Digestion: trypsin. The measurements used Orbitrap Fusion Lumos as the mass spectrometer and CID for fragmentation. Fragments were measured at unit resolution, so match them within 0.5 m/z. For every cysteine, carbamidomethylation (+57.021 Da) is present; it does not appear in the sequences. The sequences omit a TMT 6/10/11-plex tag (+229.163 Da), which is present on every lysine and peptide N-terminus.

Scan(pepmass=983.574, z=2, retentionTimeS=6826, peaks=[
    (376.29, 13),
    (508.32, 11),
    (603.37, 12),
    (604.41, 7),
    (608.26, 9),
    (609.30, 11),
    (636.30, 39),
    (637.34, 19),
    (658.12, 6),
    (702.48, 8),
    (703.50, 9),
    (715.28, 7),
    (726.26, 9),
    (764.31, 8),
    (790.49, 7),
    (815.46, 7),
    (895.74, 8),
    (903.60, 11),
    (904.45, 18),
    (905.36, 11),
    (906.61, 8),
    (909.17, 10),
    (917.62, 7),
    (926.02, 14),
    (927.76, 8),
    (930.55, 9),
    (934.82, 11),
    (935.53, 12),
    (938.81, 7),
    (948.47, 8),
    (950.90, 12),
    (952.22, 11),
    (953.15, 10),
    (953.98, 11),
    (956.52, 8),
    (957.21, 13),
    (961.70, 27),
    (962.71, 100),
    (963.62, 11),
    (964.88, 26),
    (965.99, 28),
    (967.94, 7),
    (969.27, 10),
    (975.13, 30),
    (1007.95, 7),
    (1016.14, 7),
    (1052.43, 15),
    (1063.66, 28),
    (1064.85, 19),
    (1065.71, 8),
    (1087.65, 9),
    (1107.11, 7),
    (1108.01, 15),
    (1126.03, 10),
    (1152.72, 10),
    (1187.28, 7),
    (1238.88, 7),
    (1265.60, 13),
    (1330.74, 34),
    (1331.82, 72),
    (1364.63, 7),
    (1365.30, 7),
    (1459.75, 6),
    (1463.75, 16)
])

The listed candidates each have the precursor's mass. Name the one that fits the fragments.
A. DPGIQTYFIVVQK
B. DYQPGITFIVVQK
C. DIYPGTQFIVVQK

B: DYQPGITFIVVQK. The number of matched b and y ions is 6 for A, 11 for B and 5 for C.

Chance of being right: 0.99
Fragment matches: 962.71 (y6), 636.30 (b3), 1330.74 (y10), 1063.66 (y7), 637.34 (b3 iso1), 1064.85 (y7 iso1), 376.29 (y1), 603.37 (y3), 508.32 (b2), 963.62 (y6 iso1), 903.60 (b6), 608.26 (a3), 702.48 (y4), 790.49 (b5), 715.28 (b4-H2O), 815.46 (y5)